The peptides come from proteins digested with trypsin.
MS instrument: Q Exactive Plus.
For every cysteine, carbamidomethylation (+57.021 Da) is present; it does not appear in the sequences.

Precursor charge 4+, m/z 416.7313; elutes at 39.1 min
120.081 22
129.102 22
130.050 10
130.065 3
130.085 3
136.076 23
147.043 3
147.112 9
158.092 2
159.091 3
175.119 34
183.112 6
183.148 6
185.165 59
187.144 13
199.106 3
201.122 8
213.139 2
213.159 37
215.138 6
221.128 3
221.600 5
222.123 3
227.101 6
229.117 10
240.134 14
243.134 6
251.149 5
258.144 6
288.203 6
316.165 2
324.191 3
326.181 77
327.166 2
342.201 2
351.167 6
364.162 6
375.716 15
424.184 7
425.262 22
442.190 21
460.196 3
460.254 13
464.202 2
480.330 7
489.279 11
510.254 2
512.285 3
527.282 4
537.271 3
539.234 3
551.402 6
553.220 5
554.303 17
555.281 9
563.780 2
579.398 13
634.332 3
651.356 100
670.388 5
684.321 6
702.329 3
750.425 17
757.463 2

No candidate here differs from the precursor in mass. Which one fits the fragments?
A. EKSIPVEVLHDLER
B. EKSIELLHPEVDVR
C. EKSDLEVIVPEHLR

Answer: C

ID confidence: 99%
Peaks accounted for: 158.092 [y1-NH3+], 175.119 [y1+], 185.165 [int VI-CO], 199.106 [int PE-CO], 201.122 [int DL-CO], 213.159 [int VI], 215.138 [int LE-CO], 221.600 [b4-H2O++], 227.101 [int PE], 229.117 [int DL], 240.134 [b2-H2O+], 243.134 [int LE], 251.149 [int HL], 258.144 [b2+], 288.203 [y2+], 324.191 [int LEV-H2O], 326.181 [y5++], 327.166 [b3-H2O+], 342.201 [int LEV], 364.162 [int PEH], 375.716 [y6++], 425.262 [y3+], 442.190 [b4-H2O+], 512.285 [y13+++], 554.303 [y4+], 555.281 [b5-H2O+], 634.332 [y5-NH3+], 651.356 [y5+], 684.321 [b6-H2O+], 702.329 [b6+], 750.425 [y6+]